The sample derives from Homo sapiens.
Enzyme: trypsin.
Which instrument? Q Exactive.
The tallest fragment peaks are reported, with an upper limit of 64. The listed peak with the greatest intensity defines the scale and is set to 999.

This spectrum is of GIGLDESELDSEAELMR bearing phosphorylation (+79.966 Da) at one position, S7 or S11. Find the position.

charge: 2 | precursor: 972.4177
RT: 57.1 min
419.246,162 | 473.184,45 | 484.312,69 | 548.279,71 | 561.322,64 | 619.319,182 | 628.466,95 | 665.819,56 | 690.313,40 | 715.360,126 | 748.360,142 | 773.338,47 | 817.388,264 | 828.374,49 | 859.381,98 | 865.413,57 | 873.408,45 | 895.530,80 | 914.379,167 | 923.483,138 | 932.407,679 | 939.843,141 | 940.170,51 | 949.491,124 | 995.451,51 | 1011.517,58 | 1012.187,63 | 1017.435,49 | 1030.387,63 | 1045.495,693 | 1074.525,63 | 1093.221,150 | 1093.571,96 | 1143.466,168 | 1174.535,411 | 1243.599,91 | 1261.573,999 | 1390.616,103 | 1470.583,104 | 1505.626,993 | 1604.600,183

Assigned site S11: GIGLDESELDS(+79.97)EAELMR. Agreement with y8 at 1030.387 and y9 at 1143.466 is found for S11 but not for S7.

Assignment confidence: very strong
Fragment matches:
419.246: y3
548.279: y4
619.319: y5
748.360: y6
1030.387: y8
1143.466: y9
817.388: y7-H3PO4
932.407: y8-H3PO4
1045.495: y9-H3PO4
1174.535: y10-H3PO4
1261.573: y11-H3PO4
1390.616: y12-H3PO4
1470.583: y12-H2O
1505.626: y13-H3PO4